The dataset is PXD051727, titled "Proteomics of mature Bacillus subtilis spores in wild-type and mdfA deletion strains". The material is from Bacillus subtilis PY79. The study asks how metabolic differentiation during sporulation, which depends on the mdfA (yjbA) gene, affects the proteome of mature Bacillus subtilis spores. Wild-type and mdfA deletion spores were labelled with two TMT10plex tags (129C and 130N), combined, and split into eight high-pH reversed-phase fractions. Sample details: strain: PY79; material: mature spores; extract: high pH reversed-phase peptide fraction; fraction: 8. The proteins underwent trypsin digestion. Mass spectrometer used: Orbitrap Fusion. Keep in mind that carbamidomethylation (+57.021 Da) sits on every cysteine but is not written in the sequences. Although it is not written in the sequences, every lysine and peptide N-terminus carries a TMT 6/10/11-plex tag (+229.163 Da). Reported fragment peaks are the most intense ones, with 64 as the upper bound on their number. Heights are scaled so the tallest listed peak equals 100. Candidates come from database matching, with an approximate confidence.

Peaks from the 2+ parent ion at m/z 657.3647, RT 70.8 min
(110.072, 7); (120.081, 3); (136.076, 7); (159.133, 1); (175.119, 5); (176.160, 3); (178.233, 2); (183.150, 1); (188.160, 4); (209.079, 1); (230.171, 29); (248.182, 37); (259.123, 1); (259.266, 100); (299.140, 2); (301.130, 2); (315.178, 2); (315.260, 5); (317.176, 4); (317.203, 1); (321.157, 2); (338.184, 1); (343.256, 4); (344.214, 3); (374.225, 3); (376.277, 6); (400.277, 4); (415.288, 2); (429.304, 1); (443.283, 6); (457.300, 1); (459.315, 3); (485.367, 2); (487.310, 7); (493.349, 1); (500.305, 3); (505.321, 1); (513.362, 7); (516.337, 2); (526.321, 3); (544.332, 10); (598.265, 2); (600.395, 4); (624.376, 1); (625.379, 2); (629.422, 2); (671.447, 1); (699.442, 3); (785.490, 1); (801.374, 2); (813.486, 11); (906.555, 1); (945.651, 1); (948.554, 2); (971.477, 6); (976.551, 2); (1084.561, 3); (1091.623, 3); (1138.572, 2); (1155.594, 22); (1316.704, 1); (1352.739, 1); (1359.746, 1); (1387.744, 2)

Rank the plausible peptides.
IGLWNYYR, very strong

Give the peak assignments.
136.08 is imm(Y), 175.12 is y1, 230.17 is tag ion, 315.26 is a1, 321.16 is y2-NH3, 338.18 is y2, 343.26 is b1, 400.28 is b2, 485.37 is a3, 513.36 is b3, 598.27 is y4-NH3, 671.45 is a4, 699.44 is b4, 785.49 is a5, 801.37 is y5, 813.49 is b5, 948.55 is a6, 971.48 is y7, 976.55 is b6

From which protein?
L-Ala--D-Glu endopeptidase (lytH, O32130), residues 143 to 150.

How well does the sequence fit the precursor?
Against the calculated m/z of 657.3638, the error is +1.3 ppm.

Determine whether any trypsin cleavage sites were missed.
Missed sites: 0.

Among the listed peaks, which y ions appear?
y1, y2, y5 and y7.